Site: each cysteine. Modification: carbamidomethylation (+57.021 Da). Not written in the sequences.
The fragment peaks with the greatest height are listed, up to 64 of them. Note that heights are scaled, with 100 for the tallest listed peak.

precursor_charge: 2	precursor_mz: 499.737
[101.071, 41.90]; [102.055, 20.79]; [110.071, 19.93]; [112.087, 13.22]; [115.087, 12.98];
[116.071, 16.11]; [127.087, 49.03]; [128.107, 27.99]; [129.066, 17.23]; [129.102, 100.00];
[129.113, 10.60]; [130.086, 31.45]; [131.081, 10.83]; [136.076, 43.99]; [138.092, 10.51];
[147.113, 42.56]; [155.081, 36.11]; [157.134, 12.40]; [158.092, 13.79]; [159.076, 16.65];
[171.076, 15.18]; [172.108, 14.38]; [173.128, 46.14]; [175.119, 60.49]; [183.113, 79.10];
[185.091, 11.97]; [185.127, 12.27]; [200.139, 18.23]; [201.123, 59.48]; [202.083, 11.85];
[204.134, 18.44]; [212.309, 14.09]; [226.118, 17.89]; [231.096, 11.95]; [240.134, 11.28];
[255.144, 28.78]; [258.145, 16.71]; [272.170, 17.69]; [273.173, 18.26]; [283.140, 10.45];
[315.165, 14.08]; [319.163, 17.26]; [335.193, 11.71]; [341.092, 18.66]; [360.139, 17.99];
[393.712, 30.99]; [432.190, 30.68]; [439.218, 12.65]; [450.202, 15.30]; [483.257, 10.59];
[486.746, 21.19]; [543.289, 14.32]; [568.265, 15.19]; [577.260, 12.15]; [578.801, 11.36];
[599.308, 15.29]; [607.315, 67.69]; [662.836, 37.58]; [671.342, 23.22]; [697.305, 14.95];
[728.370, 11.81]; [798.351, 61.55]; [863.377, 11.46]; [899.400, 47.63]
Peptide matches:
1) VTTEEYQ(deam)K, very strong, 98%
Modified residues: deamidation on Q7; Formula: C43H67N9O18; Backbone bonds with an ion: 6 of 7; Order not fixed by the main ion series: Y6-Q7
Labelled peaks: 102.06: immonium E, 129.10: y1-H2O, 130.09: y1-NH3, 136.08: immonium Y, 147.11: y1, 173.13: a2, 183.11: b2-H2O, 201.12: b2, 258.15: y2-H2O, 360.14: internal TEE, 439.22: y3, 450.20: y7^2, 568.27: y4, 697.31: y5, 798.35: y6, 899.40: y7

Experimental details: Taxonomy: Mus musculus. Proteins were cut into peptides with trypsin.